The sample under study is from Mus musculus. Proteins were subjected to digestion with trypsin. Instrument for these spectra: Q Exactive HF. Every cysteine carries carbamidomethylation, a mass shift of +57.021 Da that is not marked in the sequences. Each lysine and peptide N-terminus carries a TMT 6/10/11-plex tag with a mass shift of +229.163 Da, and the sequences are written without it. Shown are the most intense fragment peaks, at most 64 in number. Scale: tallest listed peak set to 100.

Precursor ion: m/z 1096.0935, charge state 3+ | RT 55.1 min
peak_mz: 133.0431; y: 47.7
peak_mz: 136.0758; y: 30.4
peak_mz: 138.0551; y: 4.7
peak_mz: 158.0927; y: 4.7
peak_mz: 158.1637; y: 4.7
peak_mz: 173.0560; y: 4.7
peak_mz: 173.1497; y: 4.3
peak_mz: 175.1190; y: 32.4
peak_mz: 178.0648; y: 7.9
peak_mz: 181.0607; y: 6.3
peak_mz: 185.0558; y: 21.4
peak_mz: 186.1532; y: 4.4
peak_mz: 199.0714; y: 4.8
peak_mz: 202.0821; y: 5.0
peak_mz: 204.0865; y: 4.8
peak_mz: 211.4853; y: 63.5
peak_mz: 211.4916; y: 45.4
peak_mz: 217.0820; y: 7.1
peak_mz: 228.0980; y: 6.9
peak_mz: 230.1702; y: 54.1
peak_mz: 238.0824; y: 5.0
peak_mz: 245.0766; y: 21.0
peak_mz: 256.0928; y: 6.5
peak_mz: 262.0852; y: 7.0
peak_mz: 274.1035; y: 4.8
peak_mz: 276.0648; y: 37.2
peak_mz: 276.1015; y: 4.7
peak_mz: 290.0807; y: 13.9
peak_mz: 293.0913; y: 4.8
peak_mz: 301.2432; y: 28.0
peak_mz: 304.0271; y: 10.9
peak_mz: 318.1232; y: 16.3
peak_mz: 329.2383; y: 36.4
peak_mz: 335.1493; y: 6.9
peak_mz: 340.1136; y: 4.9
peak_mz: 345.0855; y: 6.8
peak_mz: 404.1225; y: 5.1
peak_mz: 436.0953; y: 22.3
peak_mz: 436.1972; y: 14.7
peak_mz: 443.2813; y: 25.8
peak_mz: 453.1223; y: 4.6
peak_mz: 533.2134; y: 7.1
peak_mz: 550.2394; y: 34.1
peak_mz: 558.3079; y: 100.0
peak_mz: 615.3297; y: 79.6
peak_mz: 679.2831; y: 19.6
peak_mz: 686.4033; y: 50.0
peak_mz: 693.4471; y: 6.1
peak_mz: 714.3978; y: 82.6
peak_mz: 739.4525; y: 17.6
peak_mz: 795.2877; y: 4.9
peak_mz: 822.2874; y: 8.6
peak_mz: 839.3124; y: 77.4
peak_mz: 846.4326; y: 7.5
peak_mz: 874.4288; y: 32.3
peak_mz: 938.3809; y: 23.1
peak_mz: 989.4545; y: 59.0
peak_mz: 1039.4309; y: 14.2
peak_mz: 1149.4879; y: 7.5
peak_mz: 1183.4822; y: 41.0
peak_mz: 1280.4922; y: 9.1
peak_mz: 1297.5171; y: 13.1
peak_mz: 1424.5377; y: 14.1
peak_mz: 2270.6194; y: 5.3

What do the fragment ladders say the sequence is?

The neutral mass of the precursor (m/z 1096.0935, 3+) is 3285.259 Da.

Start at 19.018 (water plus a proton) and follow the y series from the C-terminus:
y1 175.1190: +156.1012 = R
y2 335.1493: +160.0303 = C(+57.02)
y3 436.1972: +101.0479 = T
y4 550.2394: +114.0422 = N
y5 679.2831: +129.0437 = E
y6 839.3124: +160.0293 = C(+57.02)
y7 938.3809: +99.0685 = V
y8 1039.4309: +101.0500 = T
y10 1183.4822: +144.0513 = tentatively G + S, order unknown
y11 1297.5171: +114.0349 = N
End of the y ladder to MH+: 1988.75 = a gap, not read here

In the b series, reading runs from the N-terminus and begins at a proton (1.007):
b1 329.2383: +328.2310 = V with the terminal +229.16
b2 443.2813: +114.0430 = N
b3 558.3079: +115.0266 = D
b4 615.3297: +57.0218 = G
b5 714.3978: +99.0681 = V
b6 874.4288: +160.0310 = C(+57.02)
b7 989.4545: +115.0257 = D
b8 1149.4879: +160.0334 = C(+57.02)
b10 1424.5377: +275.0498 = tentatively C(+57.02) + D, order unknown

The complement of y 1297.5171 lies 565.22 from b 1424.5377: a gap, not read here

Partial sequence: VNDGVCDC[gap 275.0498][gap 565.22]N[gap 144.0513]TVCENTCR.

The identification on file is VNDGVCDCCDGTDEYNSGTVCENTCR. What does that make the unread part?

275.0498 = C[Carbamidomethyl]D (calculated 275.058)
565.22 = GTDEY (calculated 565.202)
144.0513 = SG (calculated 144.053)
Peptide mass: 3285.258 Da (calculated).

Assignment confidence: 99%
Peak labels: 133.0431 is C(cam) immonium; 136.0758 is Y immonium; 158.0927 is y1-17; 173.0560 is int(DG); 175.1190 is y1; 199.0714 is int(TD-18); 202.0821 is int(NS); 217.0820 is int(TD); 230.1702 is cleaved tag; 245.0766 is int(DE); 256.0928 is int(DGT-18); 262.0852 is int(TC); 274.1035 is int(DGT); 276.0648 is int(CD); 290.0807 is int(CE); 301.2432 is a1; 318.1232 is y2-17; 329.2383 is b1; 335.1493 is y2; 404.1225 is int(CEN); 436.0953 is int(CDC); 436.1972 is y3; 443.2813 is b2; 533.2134 is y4-17; 550.2394 is y4; 558.3079 is b3; 615.3297 is b4; 679.2831 is y5; 686.4033 is a5; 714.3978 is b5; 822.2874 is y6-17; 839.3124 is y6; 846.4326 is a6; 874.4288 is b6; 938.3809 is y7; 989.4545 is b7; 1039.4309 is y8; 1149.4879 is b8; 1183.4822 is y10; 1280.4922 is y11-17; 1297.5171 is y11; 1424.5377 is b10